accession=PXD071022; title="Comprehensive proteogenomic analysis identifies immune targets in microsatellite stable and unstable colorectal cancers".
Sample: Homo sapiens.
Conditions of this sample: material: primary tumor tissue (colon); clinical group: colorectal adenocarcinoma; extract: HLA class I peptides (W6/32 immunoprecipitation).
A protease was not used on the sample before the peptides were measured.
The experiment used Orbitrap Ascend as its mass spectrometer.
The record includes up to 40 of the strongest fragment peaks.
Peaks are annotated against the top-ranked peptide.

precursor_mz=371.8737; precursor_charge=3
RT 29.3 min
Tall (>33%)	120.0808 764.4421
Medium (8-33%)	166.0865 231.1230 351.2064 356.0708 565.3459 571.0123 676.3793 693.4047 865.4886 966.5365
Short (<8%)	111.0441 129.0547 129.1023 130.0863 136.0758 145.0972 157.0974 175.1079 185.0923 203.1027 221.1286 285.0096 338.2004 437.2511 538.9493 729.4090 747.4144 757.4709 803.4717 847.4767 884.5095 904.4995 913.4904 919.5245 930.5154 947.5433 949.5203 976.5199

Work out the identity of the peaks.
y3 +RVY 437.2511
y4 +K 565.3459
y5 +Q 693.4047
y6 +A 764.4421
y7 +T 865.4886
y8 +T 966.5365
y5-17 676.3793
y6-17 747.4144
y7-18 847.4767
a2 221.1286
int. TT-28 175.1079
int. TT-18 185.0923
int. TT 203.1027
imm. F 120.0808
imm. Y 136.0758

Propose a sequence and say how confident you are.
FTTAQKRVY - 0.99

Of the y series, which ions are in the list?
y3, y4, y5, y6, y7 and y8.